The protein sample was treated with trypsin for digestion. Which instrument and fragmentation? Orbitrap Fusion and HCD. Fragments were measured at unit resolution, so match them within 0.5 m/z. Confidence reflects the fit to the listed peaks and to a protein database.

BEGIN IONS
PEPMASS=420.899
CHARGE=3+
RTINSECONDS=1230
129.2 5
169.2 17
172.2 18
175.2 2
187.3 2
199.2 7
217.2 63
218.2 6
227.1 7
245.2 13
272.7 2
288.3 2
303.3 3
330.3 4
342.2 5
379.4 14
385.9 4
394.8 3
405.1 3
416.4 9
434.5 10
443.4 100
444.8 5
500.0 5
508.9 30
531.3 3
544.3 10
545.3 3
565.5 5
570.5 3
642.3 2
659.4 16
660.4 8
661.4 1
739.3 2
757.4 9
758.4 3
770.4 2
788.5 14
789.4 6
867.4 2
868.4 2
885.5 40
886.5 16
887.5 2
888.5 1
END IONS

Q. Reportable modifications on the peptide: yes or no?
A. No modification to report.

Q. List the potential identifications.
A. MLMPEDKIRK - 0.99

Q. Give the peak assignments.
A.
ion	m/z
y1-H2O	129.2
a2	217.2
b2-H2O	227.1
b2	245.2
y4^2+	272.7
y2	303.3
y5^2+	330.3
y6^2+	394.8
y3	416.4
y7-H2O^2+	434.5
y7^2+	443.4
y8^2+	508.9
y4	544.3
y4 isotope	545.3
y9^2+	565.5
y5-NH3	642.3
y5	659.4
y5 isotope	660.4
y6	788.5
y6 isotope	789.4
y7	885.5
y7 isotope	886.5

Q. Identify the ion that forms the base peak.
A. That peak, m/z 443.4, is y7^2+: the last 7 residues (PEDKIRK), charge 2+.

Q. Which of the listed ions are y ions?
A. y2, y3, y4, y5, y6, y7, y8 and y9.